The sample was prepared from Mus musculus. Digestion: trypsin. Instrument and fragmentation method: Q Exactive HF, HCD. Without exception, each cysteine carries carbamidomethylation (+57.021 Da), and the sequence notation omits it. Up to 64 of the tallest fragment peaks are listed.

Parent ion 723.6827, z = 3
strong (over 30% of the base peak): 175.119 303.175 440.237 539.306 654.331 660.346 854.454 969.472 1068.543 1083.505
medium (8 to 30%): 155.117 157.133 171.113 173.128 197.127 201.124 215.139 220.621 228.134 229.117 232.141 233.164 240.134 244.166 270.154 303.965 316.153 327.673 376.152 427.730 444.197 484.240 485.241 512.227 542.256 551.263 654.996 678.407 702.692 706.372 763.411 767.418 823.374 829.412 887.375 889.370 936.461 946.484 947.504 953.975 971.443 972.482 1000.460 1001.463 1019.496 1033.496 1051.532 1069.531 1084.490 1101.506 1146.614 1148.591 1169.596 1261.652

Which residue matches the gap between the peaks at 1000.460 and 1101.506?
Delta = 101.046; match: threonine (T) (residue mass 101.048).

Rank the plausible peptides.
1. LNM(ox)HPYDLTVDSLDVHAGR | high, 99%

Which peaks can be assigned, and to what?
int TV-CO (173.128), y1 (175.119), int LT-H2O (197.127), int TV (201.124), int LT (215.139), y4(2+) (220.621), b2 (228.134), int DL (229.117), y2 (232.141), y5(2+) (270.154), y3 (303.175), int TVD (316.153), y6(2+) (327.673), int PYD (376.152), y8(2+) (427.730), y4 (440.237), b7(2+) (444.197), y9(2+) (485.241), b4 (512.227), y5 (539.306), b9-H2O(2+) (542.256), b9(2+) (551.263), y6 (654.331), y7 (767.418), b7-CH4SO (823.374), y15(2+) (829.412), y8 (854.454), b7 (887.375), b8-CH4SO (936.461), y9 (969.472), y17(2+) (971.443), b8 (1000.460), b8 iso1 (1001.463), y18-H2O(2+) (1019.496), y10-NH3 (1051.532), y10 (1068.543), b9-H2O (1083.505), b9-NH3 (1084.490), b9 (1101.506), y11 (1169.596)

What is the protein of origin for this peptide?
AMP deaminase 1 (Ampd1, Q3V1D3), residues 346 to 364.

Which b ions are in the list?
b2, b4, b7, b8 and b9.

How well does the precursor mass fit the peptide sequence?
With a calculated m/z of 723.6846, the error comes to -2.7 ppm.

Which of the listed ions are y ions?
y1, y2, y3, y4, y5, y6, y7, y8, y9, y10, y11, y15 and y17.